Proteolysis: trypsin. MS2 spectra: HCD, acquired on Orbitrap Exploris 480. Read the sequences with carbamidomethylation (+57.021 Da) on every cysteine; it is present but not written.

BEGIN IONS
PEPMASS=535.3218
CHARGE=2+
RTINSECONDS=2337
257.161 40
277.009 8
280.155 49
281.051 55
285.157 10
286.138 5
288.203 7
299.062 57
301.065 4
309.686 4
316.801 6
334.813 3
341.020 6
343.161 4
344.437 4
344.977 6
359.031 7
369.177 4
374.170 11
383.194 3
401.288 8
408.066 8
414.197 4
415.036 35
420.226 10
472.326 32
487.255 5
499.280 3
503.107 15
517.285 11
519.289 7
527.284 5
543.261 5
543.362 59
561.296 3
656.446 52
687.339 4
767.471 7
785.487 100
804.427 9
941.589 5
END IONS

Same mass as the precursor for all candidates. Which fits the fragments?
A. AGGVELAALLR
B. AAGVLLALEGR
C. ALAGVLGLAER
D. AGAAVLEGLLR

A - AGGVELAALLR. Compare the matched b and y ions: 10 for A, 0 for B, 0 for C and 3 for D.

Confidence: almost certain
Fragment assignments: a4 (257.16), b4 (285.16), internal-GVE (286.14), y2 (288.20), internal-GGVE (343.16), y3 (401.29), b5 (414.20), y4 (472.33), b6 (527.28), y5 (543.36), y6 (656.45), y7-18 (767.47), y7 (785.49), y9 (941.59)
Another precursor seems to contribute: EAPFELLGEVVWSK [z=3] - y3 (420.23), y4 (519.29), b6 (687.34), y7 (804.43)